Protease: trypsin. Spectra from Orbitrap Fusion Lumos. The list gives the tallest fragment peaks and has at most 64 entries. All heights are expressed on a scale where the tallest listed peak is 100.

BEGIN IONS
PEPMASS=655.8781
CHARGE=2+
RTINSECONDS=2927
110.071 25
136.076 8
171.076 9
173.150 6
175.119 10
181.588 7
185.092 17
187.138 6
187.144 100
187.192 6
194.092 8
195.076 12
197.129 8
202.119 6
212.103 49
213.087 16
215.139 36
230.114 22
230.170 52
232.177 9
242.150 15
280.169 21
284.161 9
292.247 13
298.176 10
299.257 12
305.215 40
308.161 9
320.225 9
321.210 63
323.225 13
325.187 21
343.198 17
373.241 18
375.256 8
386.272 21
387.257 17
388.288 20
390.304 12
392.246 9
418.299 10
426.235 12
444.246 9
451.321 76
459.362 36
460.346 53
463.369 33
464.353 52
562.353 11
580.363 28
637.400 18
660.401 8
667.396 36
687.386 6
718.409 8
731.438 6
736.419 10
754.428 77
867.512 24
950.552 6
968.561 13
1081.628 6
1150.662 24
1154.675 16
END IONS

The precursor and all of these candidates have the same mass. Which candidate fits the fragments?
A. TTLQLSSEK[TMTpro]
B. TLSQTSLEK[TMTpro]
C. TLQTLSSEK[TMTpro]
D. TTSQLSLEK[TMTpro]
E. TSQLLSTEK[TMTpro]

Choice C, TLQTLSSEK[TMTpro]. Counting the matched b and y ions gives 6 for A, 3 for B, 9 for C, 2 for D and 2 for E.

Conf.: 0.99
Fragment ions: 187.144 (a2), 754.428 (y4), 451.321 (y1), 305.215 (tag ion), 215.139 (b2), 667.396 (y3), 580.363 (y2), 867.512 (y5), 325.187 (b3-H2O), 343.198 (b3), 968.561 (y6), 426.235 (b4-H2O), 562.353 (y2-H2O), 736.419 (y4-H2O), 444.246 (b4), 197.129 (b2-H2O), 950.552 (y6-H2O)